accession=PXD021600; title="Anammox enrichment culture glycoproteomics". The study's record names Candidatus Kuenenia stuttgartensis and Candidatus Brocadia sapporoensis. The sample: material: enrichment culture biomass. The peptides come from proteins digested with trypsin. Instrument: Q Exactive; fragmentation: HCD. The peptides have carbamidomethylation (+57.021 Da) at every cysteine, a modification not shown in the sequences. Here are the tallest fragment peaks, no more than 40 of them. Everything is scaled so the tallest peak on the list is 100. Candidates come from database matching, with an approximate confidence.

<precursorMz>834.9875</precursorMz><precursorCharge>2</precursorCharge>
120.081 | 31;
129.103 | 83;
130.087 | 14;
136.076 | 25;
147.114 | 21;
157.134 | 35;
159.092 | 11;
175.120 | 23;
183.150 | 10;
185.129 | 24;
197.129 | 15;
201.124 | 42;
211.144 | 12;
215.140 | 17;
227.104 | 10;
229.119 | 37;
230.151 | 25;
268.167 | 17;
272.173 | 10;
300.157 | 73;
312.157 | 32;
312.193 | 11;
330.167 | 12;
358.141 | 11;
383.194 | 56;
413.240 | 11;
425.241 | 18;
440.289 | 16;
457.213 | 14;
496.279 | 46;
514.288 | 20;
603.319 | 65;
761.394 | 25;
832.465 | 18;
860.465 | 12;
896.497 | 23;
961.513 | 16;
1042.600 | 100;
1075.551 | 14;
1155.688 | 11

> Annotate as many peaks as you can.
129.103 [y1-H2O], 130.087 [y1-NH3], 147.114 [y1], 157.134 [a2], 183.150 [IP-CO internal], 185.129 [b2], 197.129 [LT-H2O internal], 201.124 [ID-CO internal], 211.144 [IP internal], 215.140 [LT internal], 227.104 [PE internal], 229.119 [ID internal], 230.151 [TK internal], 300.157 [b3], 312.157 [DLT-H2O internal], 312.193 [TIP internal], 330.167 [DLT internal], 413.240 [b4], 440.289 [PITK internal], 457.213 [PEMV internal], 496.279 [b5-H2O], 514.288 [b5], 603.319 [y5], 832.465 [y7], 1042.600 [y9], 1155.688 [y10]

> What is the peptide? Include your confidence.
AIDLTIPITKPEMVK - very high

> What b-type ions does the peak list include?
b2, b3, b4 and b5.